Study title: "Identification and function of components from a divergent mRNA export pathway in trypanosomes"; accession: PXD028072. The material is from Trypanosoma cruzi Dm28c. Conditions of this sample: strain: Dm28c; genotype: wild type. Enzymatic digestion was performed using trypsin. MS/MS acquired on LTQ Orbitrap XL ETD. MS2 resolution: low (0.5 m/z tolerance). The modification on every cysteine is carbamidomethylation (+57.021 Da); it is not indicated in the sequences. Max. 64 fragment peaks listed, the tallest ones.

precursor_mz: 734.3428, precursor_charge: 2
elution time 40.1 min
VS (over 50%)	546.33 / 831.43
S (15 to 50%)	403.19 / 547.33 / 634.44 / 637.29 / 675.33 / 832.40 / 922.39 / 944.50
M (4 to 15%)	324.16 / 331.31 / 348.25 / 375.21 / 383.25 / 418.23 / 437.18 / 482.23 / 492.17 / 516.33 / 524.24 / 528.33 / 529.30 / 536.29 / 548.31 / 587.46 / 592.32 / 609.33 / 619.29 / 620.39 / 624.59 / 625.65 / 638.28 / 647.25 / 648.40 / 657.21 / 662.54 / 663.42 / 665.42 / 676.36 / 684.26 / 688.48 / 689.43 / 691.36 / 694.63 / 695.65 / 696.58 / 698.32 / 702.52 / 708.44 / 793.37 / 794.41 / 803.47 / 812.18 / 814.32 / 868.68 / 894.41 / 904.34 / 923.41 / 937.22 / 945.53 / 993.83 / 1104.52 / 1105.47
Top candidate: AEYCIVGEPTSNK (prob. 0.95)
Modified residues: only the fixed ones; Molecular formula: C62H98N16O23S; Calculated monoisotopic mass: 1466.6711 Da; Mass error: -0.1 ppm; Explained intensity: 66%; Backbone bonds with an ion: 7 of 12; From protein: Glutamamyl carboxypeptidase (TCDM_07976, V5D9A3); Location: 157-169; Taxon: Trypanosoma cruzi; Residues whose order the peaks leave open: A1-E2, V6-G7, P9-T10, S11-K13
Peak identities:
546.33  y5
831.43  y8
634.44  y11++
922.39  b8
832.40  y8 13C
547.33  y5 13C
944.50  y9
675.33  y6
637.29  b5
529.30  y5-NH3
923.41  b8 13C
528.33  y5-H2O
638.28  b5 13C
945.53  y9 13C
348.25  y3
1104.52  y10
524.24  b4
676.36  y6 13C
793.37  b7
904.34  b8-H2O
609.33  a5
619.29  b5-H2O
1105.47  y10 13C
894.41  a8